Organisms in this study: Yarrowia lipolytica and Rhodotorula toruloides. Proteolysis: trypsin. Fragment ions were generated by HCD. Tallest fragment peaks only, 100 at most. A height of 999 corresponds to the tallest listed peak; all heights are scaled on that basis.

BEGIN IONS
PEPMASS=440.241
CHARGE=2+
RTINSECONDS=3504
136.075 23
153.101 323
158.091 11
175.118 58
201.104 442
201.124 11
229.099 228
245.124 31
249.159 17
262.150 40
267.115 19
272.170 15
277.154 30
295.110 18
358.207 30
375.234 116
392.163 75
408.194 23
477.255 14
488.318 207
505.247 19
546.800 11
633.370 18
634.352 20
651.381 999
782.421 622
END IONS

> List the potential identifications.
PMYLLSR
Estimated probability: 99%

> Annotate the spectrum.
Y immonium (136.08), y1-NH3 (158.09), y1 (175.12), a2 (201.10), int LS (201.12), b2 (229.10), y2-NH3 (245.12), int YL-CO (249.16), y2 (262.15), int MY-CO (267.12), int YL (277.15), int MY (295.11), y3-NH3 (358.21), y3 (375.23), b3 (392.16), int MYL (408.19), a4 (477.26), y4 (488.32), b4 (505.25), y5-H2O (633.37), y5-NH3 (634.35), y5 (651.38), y6 (782.42)

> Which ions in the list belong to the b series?
b2, b3 and b4.

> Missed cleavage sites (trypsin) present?
The peptide contains none.

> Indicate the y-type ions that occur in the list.
y1, y2, y3, y4, y5 and y6.

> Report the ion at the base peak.
m/z 651.381 is assigned as y5, that is, the last 5 residues (YLLSR), charge 1+.